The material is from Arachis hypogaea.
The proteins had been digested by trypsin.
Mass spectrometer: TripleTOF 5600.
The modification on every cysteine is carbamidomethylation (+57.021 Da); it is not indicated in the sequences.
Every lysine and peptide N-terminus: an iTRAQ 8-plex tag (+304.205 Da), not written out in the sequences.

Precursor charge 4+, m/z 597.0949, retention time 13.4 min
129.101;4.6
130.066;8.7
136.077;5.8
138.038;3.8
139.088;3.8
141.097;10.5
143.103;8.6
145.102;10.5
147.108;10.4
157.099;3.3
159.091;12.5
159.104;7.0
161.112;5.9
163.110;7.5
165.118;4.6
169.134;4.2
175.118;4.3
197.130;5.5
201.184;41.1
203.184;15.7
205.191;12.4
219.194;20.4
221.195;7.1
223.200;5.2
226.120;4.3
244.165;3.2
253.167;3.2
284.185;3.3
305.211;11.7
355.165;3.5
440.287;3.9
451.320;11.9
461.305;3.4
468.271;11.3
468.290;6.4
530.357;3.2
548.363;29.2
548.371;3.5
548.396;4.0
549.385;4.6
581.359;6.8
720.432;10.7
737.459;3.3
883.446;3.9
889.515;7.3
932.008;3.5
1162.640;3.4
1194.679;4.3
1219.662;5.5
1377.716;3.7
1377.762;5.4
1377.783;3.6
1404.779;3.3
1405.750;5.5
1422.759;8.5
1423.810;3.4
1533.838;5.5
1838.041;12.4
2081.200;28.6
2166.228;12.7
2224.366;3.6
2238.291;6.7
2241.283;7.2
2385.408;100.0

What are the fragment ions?
  451.320 y1 +K
  548.371 y2 +P
  468.271 b1 +Y
  581.359 b2 +L
  737.459 b3 +R
  1162.640 b7
  1219.662 b8 +G
  1405.750 b9 +W
  1838.041 b10 +K
  530.357 y2-H2O
  720.432 b3-NH3
  440.287 a1
  1377.762 a9
  2385.408 prec
  136.077 Y immonium
  159.091 W immonium
  305.211 intact tag

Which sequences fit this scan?
YLRPQEAGWKPK
Certainty: 99%

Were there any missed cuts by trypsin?
None present.